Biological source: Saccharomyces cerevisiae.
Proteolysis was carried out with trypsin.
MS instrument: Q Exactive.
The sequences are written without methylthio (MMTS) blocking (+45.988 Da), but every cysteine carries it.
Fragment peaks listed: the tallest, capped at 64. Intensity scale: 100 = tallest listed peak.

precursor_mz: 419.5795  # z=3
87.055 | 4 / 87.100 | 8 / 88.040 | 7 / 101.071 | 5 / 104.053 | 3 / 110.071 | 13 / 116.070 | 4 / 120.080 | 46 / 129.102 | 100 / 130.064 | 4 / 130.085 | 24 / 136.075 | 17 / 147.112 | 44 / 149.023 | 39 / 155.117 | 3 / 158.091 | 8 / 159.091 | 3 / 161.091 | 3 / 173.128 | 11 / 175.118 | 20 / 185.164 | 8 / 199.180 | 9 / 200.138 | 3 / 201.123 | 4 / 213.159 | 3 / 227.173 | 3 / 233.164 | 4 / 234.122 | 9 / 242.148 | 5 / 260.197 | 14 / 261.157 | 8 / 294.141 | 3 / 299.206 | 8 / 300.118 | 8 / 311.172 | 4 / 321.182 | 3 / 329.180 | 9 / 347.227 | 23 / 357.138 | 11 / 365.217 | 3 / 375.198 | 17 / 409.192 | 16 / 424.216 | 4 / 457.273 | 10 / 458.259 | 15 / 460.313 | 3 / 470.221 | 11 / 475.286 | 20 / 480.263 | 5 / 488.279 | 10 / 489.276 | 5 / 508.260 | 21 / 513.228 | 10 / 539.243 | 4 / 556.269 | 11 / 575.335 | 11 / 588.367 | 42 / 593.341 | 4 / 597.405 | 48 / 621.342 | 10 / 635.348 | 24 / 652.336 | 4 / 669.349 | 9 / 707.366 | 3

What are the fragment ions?
129.102 y1-18; 147.112 y1; 588.367 y5; 130.085 y1-17; 347.227 y3; 475.286 y4; 458.259 y4-17; 260.197 y2; 470.221 int(PSDGI); 556.269 b6; 357.138 int(PSDG); 457.273 y4-18; 329.180 int(IQS); 669.349 b7; 300.118 int(PSD); 88.040 imm. D; 101.071 imm. Q; 539.243 b6-17; 311.172 int(IQS-18); 593.341 y11^2+; 200.138 b2

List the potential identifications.
AKPSDGIIQSLK (99%)

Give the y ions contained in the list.
y1, y2, y3, y4, y5 and y11.

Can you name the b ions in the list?
b2, b6 and b7.

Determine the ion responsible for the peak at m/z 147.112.
Peak at m/z 147.112, assigned y1: the last residue (K), charge 1+.

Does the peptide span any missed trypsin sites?
None.